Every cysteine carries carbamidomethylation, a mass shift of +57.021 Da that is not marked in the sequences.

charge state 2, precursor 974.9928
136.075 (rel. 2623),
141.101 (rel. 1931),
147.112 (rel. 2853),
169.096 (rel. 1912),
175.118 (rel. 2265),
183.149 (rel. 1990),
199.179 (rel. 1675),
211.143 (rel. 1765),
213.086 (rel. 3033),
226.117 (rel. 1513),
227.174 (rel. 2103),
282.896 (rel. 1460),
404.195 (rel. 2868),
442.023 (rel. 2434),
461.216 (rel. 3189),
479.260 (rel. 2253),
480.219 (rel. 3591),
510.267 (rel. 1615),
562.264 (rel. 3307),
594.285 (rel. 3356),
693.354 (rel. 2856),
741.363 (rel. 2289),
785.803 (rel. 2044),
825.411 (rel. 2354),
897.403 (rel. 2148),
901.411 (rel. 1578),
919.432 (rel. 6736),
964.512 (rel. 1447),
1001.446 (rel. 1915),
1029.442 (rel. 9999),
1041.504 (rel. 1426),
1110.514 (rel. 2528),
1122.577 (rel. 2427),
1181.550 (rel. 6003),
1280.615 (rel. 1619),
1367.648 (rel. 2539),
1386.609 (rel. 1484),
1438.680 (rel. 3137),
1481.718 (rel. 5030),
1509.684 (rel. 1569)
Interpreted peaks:
m/z 175.118: y1 +R
m/z 510.267: y4 +FST
m/z 897.403: y8
m/z 1110.514: y10 +NV
m/z 1181.550: y11 +A
m/z 1280.615: y12 +V
m/z 1367.648: y13 +S
m/z 1438.680: y14 +A
m/z 169.096: b2-H2O
m/z 1122.577: b12-NH3
Proposed sequence: VSNPIASVANVSNADFSTR, 90%
Elemental formula: C82H133N25O30
Theoretical neutral mass: 1947.9650 Da
Mass error: +3.1 ppm
Share of listed intensity explained: 24%
Bonds covered: 8 of 18
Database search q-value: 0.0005
Organism: Sparus aurata
Stretches of unproven order: V1-I5, N10-V11, S12-D15, F16-T18

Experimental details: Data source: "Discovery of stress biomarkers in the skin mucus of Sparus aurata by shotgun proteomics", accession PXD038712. The sample was taken from Sparus aurata. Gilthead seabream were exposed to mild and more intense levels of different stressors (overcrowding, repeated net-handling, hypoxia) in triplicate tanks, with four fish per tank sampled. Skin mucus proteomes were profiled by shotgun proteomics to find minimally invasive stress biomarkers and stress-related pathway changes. Sample conditions: material: skin mucus; treatment: hypoxia. The sample was digested using trypsin. Acquired on Q Exactive.